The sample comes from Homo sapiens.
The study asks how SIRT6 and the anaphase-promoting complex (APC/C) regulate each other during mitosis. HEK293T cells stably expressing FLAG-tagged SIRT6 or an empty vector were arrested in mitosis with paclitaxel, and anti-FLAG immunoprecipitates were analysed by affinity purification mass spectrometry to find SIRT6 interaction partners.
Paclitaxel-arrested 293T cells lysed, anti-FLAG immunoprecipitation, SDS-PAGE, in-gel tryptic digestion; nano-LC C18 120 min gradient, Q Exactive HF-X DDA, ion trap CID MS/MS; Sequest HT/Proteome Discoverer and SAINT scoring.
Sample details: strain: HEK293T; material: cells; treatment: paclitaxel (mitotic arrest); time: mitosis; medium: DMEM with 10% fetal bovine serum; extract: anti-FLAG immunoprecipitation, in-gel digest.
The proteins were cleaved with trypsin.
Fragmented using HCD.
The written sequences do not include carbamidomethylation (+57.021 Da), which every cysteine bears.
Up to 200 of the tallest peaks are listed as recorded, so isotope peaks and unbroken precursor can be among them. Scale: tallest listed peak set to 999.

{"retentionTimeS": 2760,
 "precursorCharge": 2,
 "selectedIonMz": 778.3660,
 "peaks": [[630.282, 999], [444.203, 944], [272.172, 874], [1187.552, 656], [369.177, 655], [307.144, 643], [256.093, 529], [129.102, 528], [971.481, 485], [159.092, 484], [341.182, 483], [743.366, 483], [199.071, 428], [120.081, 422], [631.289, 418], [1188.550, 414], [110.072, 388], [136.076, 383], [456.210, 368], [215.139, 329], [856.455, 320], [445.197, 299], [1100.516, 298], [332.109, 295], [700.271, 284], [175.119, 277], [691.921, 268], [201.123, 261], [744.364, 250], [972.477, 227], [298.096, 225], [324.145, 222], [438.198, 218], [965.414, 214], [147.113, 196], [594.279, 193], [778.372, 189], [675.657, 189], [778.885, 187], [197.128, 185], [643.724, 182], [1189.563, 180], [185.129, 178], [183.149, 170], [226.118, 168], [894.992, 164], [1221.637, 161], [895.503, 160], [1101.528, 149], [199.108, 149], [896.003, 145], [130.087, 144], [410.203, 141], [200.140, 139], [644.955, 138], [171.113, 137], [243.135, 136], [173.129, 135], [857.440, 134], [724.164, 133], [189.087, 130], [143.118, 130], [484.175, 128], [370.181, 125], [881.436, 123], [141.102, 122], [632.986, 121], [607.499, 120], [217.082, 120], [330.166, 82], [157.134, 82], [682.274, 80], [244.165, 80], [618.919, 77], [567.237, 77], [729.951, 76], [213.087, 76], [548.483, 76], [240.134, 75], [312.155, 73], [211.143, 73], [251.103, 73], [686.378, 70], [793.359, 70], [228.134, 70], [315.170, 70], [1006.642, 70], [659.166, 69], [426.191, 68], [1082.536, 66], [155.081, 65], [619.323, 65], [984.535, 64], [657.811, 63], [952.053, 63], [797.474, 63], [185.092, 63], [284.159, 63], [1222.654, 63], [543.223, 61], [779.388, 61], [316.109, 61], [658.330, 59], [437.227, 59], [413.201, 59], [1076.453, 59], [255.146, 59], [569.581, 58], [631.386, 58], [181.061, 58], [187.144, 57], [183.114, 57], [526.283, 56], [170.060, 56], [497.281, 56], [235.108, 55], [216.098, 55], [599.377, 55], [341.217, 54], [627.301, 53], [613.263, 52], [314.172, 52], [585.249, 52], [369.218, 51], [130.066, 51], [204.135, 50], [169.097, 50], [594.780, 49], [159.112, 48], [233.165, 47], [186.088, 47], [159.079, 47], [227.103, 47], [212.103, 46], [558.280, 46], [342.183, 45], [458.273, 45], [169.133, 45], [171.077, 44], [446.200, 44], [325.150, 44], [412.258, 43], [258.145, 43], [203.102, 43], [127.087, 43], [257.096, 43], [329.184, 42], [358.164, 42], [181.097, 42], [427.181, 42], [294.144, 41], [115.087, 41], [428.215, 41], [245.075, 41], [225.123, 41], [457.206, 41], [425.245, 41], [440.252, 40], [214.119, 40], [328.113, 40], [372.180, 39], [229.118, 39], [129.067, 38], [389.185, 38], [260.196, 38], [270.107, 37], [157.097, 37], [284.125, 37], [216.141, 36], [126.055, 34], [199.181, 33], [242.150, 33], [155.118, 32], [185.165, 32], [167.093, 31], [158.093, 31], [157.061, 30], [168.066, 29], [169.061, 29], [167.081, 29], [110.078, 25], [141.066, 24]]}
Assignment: TN[-17.0265]GLSEDLIWHCK
Conf.: 75%
Fragment assignments: 630.282 is y4 | 444.203 is y3 | 1187.552 is y9 | 369.177 is b4 | 307.144 is y2 | 256.093 is b3 | 129.102 is y1-H2O | 971.481 is y7 | 159.092 is imm(W) | 341.182 is a4 | 743.366 is y5 | 199.071 is b2 | 631.289 is y4 isotope | 1188.550 is y9 isotope | 110.072 is imm(H) | 456.210 is b5 | 856.455 is y6 | 1100.516 is y8 | 332.109 is int. SED | 700.271 is b7 | 201.123 is int. LS | 744.364 is y5 isotope | 972.477 is y7 isotope | 298.096 is int. HC | 324.145 is int. WH | 438.198 is b5-H2O | 147.113 is y1 | 594.279 is y9²⁺ | 1189.563 is y9 2nd isotope | 1101.528 is y8 isotope | 130.087 is y1-NH3 | 171.113 is int. GL | 173.129 is int. LS-CO | 189.087 is int. SE-CO | 143.118 is int. GL-CO | 484.175 is int. WHC | 370.181 is b4 isotope | 217.082 is int. SE | 330.166 is int. LSE | 682.274 is b7-H2O | 567.237 is b6-H2O | 240.134 is int. GLS-H2O | 312.155 is int. LSE-H2O | 426.191 is y3-H2O | 437.227 is int. IWH | 181.061 is b2-H2O | 183.114 is int. LS-H2O | 613.263 is y4-NH3 | 585.249 is b6 | 594.780 is y9²⁺ isotope | 342.183 is a4 isotope | 171.077 is a2 | 325.150 is int. WH isotope | 258.145 is int. GLS | 257.096 is b3 isotope | 358.164 is int. EDL | 427.181 is y3-NH3 | 428.215 is a5 | 245.075 is int. ED | 229.118 is int. DL